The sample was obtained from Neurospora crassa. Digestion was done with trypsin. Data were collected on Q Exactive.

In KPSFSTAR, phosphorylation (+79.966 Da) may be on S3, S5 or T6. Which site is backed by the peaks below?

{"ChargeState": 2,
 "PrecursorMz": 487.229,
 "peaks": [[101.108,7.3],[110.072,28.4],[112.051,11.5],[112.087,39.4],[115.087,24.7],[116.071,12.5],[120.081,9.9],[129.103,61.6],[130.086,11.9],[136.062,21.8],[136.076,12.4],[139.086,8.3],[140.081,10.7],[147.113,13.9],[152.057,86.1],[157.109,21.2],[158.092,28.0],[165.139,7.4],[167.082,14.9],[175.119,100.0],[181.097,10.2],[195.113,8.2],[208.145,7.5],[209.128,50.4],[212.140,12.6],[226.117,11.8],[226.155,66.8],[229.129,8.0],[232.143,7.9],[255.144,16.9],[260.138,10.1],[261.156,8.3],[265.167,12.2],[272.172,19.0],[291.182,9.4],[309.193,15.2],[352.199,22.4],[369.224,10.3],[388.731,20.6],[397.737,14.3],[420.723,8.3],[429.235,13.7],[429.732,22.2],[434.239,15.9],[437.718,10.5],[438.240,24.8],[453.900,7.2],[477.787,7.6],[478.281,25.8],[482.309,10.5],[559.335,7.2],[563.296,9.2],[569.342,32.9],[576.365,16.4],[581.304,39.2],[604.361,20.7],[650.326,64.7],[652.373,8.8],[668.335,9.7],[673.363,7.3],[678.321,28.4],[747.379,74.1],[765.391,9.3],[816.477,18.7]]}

The modified site is S3, giving KPS[Phospho]FSTAR. What is seen for y4 at 434.239 and y5 at 581.304 fits S3 and does not fit S5. The modification must be on S3, not on T6, to fit y4 at 434.239 and y5 at 581.304.

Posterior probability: 98%
Peak identities: a1 (101.108) | Imm-R-NH3 (112.087) | Imm-F (120.081) | y1-H2O (157.109) | y1-NH3 (158.092) | y1 (175.119) | b2-H2O (208.145) | b2-NH3 (209.128) | b2 (226.155) | y2-NH3 (229.129) | y4 (434.239) | precursor-H3PO4(2+) (438.240) | y5-H2O (563.296) | y5 (581.304) | y6-H3PO4 (650.326) | y7-H3PO4 (747.379)